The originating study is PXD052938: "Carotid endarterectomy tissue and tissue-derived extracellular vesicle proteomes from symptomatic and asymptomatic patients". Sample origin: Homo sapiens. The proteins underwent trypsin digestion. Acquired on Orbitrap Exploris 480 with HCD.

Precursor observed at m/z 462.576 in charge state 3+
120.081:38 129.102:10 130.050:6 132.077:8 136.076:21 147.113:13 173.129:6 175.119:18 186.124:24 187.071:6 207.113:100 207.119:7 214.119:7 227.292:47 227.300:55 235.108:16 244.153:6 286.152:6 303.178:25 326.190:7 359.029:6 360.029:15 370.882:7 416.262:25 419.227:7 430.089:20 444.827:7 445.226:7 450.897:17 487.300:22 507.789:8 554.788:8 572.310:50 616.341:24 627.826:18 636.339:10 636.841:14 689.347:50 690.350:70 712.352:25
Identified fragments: 175.119 y1, 303.178 y2, 416.262 y3, 487.300 y4, 244.153 y4++, 616.341 y5, 507.789 y8++, 572.310 y9++, 636.339 y10++, 286.152 y2-NH3, 627.826 y10-NH3++, 636.841 y10++ iso1
Rank 1: NQERLEEALQR
Estimated probability: 99%
Modified residues: none | Molecular formula: C56H96N20O21 | Explained intensity: 27% | Backbone bonds with an ion: 8 of 10 | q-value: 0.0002 | Protein's organism: Homo sapiens | Observed mass: 1384.706 Da | Order taken from the database: R4-E6